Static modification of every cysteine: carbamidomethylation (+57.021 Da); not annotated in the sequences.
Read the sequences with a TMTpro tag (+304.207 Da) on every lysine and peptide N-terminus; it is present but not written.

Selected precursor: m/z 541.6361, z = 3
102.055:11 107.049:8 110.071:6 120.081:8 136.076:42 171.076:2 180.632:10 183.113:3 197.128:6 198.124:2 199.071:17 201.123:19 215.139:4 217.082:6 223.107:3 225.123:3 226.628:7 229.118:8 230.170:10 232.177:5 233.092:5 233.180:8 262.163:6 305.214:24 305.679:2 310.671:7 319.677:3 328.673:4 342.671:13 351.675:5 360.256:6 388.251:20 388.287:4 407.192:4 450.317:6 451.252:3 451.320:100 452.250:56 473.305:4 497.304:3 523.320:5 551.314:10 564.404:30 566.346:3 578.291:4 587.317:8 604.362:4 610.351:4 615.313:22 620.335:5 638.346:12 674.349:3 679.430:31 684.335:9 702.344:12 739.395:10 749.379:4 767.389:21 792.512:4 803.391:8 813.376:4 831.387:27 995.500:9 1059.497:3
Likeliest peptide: M[Oxidation]YSEIDIK
Posterior probability: 99%
Modified residues: oxidation on M1
Chemical formula: C60[13C]14H121N11[15N]4O22S
Source protein: 116 kDa U5 small nuclear ribonucleoprotein component (EFTUD2, Q15029)
Organism: Homo sapiens
Precursor neutral mass: 1621.886 Da
Order not fixed by the main ion series: none
Ions assigned: 102.055 -> immonium E | 136.076 -> immonium Y | 199.071 -> int. SE-H2O | 201.123 -> int. ID-CO | 217.082 -> int. SE | 229.118 -> int. ID | 305.214 -> whole tag | 388.251 -> y4-NH3(2+) | 451.320 -> y1 | 452.250 -> b1 | 551.314 -> b2-CH4SO | 564.404 -> y2 | 587.317 -> a2 | 615.313 -> b2 | 638.346 -> b3-CH4SO | 674.349 -> a3 | 679.430 -> y3 | 684.335 -> b3-H2O | 702.344 -> b3 | 767.389 -> b4-CH4SO | 792.512 -> y4 | 803.391 -> a4 | 813.376 -> b4-H2O | 831.387 -> b4 | 995.500 -> b6-CH4SO | 1059.497 -> b6

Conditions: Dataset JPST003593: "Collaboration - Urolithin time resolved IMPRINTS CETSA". Sample species: Homo sapiens. Digestion protease: trypsin. Note that the data were acquired on Q Exactive with HCD fragmentation.